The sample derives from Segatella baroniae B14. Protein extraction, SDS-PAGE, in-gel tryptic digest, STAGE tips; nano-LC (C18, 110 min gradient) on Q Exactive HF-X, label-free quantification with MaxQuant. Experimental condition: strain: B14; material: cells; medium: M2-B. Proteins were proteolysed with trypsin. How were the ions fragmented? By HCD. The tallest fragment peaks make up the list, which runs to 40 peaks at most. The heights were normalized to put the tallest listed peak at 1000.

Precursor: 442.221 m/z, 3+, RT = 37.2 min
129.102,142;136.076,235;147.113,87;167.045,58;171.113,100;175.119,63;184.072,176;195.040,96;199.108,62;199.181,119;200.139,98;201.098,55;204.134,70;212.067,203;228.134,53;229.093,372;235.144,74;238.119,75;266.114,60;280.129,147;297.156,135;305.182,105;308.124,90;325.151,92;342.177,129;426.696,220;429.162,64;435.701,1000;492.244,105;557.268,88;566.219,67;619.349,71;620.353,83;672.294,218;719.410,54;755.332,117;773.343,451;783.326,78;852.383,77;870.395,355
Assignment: NNILPTDDHTGK, probability 0.99
Modified residues: none
Calculated monoisotopic mass: 1323.6419 Da
Matched intensity: 73%
Cleavages seen: 9 of 11
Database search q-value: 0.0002
Protein match: RagB/SusD domain protein (PBR_0731, D8DT52)
Peak identities:
ion	m/z
y8^2+	435.701
y7	773.343
b2	229.093
y8	870.395
y8-18^2+	426.696
y6	672.294
b2-17	212.067
y1-18	129.102
b3	342.177
y7-18	755.332
y9^2+	492.244
y3	305.182
int. PT-28	171.113
int. NI-28	200.139
b3-17	325.151
y5	557.268
y1	147.113
y8-18	852.383
y2	204.134
int. PTDDH	566.219
int. PTDD	429.162
int. PT	199.108
a2	201.098
int. NI	228.134